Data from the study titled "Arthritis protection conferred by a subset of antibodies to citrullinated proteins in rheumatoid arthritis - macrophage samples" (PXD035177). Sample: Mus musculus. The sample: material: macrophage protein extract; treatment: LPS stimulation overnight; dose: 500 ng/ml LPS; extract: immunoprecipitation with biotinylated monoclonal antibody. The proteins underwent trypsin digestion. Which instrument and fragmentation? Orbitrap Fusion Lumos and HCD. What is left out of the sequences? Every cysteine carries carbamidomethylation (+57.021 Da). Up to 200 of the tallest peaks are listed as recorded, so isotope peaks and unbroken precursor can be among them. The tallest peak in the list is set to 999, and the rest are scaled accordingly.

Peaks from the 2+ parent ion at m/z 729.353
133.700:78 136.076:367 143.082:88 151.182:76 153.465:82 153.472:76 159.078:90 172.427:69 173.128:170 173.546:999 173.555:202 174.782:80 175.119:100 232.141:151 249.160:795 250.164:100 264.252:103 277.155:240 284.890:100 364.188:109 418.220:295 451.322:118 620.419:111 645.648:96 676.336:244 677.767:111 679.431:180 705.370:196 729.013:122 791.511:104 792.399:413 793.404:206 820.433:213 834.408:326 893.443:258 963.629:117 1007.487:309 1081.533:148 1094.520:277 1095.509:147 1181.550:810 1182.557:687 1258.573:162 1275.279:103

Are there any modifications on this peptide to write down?
Negative.

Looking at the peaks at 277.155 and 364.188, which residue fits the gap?
The spacing comes out at 87.033. That corresponds to serine (S), residue mass 87.032.

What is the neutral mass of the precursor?
1456.691 Da = 2 × (m/z − 1.00728).

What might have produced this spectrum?
IYSSNTSSTVWGR
ID confidence: very strong
Alternatives: -

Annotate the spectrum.
y1 (175.12) | y2 (232.14) | y3 (418.22) | y6 (705.37) | y7 (792.40) | y8 (893.44) | y9 (1007.49) | y10 (1094.52) | y11 (1181.55) | b2 (277.16) | b3 (364.19) | a2 (249.16) | immonium Y (136.08) | a2+i (250.16) | y7+i (793.40) | y11+i (1182.56)

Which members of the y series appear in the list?
y1, y2, y3, y6, y7, y8, y9, y10 and y11.